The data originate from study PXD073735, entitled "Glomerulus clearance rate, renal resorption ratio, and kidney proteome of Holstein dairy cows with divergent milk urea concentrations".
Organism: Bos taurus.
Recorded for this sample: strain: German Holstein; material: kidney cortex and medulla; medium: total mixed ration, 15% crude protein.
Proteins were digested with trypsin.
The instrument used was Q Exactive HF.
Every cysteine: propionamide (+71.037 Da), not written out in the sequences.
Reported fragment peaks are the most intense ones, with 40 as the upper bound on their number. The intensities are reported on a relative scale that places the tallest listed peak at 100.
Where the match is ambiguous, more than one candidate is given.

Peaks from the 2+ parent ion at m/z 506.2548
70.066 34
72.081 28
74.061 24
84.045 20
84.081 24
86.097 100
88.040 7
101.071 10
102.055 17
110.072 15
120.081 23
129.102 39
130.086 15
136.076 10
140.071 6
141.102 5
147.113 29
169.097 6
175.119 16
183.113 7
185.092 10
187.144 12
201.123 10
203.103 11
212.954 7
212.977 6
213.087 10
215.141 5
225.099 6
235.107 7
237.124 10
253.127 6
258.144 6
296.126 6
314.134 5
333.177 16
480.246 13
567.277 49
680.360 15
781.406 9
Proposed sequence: ETTLSFGEK
Estimated confidence: secure
Calculated monoisotopic mass: 1010.4920 Da
Intensity explained: 71%
Backbone bonds with an ion: 6 of 8
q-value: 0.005
Protein: RIPOR family member 3 (RIPOR3, A0A3Q1LU26)
Organism: Bos taurus
Measured neutral mass: 1010.495 Da
Order not fixed by the main ion series: E1-T2, G7-E8
Interpreted peaks: y1 = 147.113, y3 = 333.177, y4 = 480.246, y5 = 567.277, y6 = 680.360, y7 = 781.406, y1-18 = 129.102, y1-17 = 130.086, y2-18 = 258.144, b2-18 = 213.087, b3-18 = 314.134, a1 = 102.055, a2 = 203.103, int. LS-18 = 183.113, int. TL-28 = 187.144, int. LS = 201.123, int. TL = 215.141, int. SF = 235.107, imm. T = 74.061, imm. E-18 = 84.045, imm. K-17 = 84.081, imm. L/I = 86.097, imm. F = 120.081